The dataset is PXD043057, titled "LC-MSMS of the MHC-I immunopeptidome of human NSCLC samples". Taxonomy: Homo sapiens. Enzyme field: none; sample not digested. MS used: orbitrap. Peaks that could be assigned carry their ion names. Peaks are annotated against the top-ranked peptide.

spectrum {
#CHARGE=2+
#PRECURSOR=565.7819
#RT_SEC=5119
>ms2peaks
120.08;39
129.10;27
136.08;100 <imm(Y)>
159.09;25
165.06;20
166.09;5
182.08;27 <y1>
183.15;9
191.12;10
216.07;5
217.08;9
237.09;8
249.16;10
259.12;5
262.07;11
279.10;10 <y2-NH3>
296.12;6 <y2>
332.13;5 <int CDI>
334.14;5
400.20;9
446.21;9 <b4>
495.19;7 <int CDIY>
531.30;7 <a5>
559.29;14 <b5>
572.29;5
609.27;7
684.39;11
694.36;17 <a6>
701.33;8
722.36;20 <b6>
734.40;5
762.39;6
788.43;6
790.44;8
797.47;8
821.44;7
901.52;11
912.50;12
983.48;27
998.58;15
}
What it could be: {"KVCDIYINY": "confident, 99%"}
Modified residues: none | Theoretical neutral mass: 1129.5478 Da | Matched intensity: 40% | Bond coverage: 5 of 8 | Species: Homo sapiens